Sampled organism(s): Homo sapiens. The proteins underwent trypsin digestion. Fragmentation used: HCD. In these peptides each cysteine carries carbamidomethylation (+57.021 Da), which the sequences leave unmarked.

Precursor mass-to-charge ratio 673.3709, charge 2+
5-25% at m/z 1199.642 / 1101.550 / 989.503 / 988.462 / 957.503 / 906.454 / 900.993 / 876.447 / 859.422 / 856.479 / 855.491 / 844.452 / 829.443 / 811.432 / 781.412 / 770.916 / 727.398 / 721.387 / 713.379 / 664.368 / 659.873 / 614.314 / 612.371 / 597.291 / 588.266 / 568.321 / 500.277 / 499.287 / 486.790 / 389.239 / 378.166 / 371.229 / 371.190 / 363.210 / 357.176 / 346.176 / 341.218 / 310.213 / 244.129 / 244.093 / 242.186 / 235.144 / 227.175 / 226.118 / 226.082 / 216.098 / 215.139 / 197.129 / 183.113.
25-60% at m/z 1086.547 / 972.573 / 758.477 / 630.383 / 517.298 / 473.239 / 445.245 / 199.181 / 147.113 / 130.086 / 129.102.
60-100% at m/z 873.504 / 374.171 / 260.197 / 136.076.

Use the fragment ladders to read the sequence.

Precursor m/z 673.3709 at 2+ works out to 1344.727 Da neutral mass.

y ladder, starting at 19.018 for water plus a proton, read from the C-terminus:
y1 147.113: +128.095 = K
y2 260.197: +113.084 = L/I
y3 389.239: +129.042 = E
y4 517.298: +128.059 = Q
y5 630.383: +113.085 = L/I
y6 758.477: +128.094 = K
y7 873.504: +115.027 = D
y8 972.573: +99.069 = V
From: last y ion; to: whole peptide (MH+); difference: 373.16 = an unassigned stretch

b fragments, read from the N-terminus, starting with one proton (1.007):
b? 374.171: +373.164 = an unassigned stretch
b? 473.239: +99.068 = V
b? 588.266: +115.027 = D
b? 829.443: +241.177 = perhaps K + L/I (order unknown)
b? 957.503: +128.060 = Q
b? 1086.547: +129.044 = E
Subtract the last b ion from the whole peptide (MH+, less water): 241.18 = perhaps K + L/I (order unknown)

Partial sequence: <373.164>VDKLQELK. Any L could be I.

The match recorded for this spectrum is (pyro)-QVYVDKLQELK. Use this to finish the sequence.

373.164 Da is (pyro)-QVY, whose residues add up to 373.164.
The whole peptide comes to 1344.729 Da, against 1344.727 measured.

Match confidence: secure, 99%
Identified fragments: 873.504 is y7, 260.197 is y2, 136.076 is imm Y, 374.171 is b3, 147.113 is y1, 129.102 is y1-H2O, 630.383 is y5, 758.477 is y6, 445.245 is a4, 473.239 is b4, 130.086 is y1-NH3, 1086.547 is b9, 517.298 is y4, 972.573 is y8, 378.166 is internal-YVD, 568.321 is y9++, 371.229 is y3-H2O, 389.239 is y3, 346.176 is a3, 829.443 is b7, 499.287 is y4-H2O, 242.186 is y2-H2O, 811.432 is b7-H2O, 957.503 is b8, 588.266 is b5, 486.790 is y8++, 244.129 is internal-DK, 500.277 is y4-NH3, 612.371 is y5-H2O, 664.368 is prec-H2O++, 183.113 is a2, 371.190 is internal-LQE, 855.491 is y7-H2O, 856.479 is y7-NH3